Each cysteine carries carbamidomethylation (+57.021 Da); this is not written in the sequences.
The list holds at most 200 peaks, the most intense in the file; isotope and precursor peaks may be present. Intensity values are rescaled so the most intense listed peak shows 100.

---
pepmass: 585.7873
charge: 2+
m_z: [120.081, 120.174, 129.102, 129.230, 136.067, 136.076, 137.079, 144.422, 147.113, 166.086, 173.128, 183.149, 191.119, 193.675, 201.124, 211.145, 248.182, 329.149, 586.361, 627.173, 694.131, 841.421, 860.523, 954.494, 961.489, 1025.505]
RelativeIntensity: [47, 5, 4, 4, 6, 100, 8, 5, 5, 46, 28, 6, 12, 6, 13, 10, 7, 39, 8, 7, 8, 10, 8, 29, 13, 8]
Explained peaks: y1 +F 166.086; y2 +Y 329.149; b2 +TV 201.124; a2 173.128; immonium F 120.081; immonium Y 136.076; immonium Y isotope 137.079
Peptide: TVAEQLAEYF - 0.90
Calculated mass: 1169.5605 Da; Error: -0.3 ppm; Cleavages seen: 3 of 9; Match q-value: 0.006; Neutral mass: 1169.560 Da; Residues whose order the peaks leave open: T1-V2, A3-E8

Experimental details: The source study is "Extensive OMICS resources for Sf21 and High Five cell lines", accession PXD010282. Organisms in this study: Spodoptera frugiperda and Trichoplusia ni. Experimental condition: strain: High Five; material: cells; extract: tryptic peptides, high pH reversed-phase prefractionated; method: MaxQuant Andromeda peak list, HCD FTMS. enzyme=trypsin. These are deconvoluted peaks, so an ion of higher charge, the precursor included, can appear at its 1+ m/z.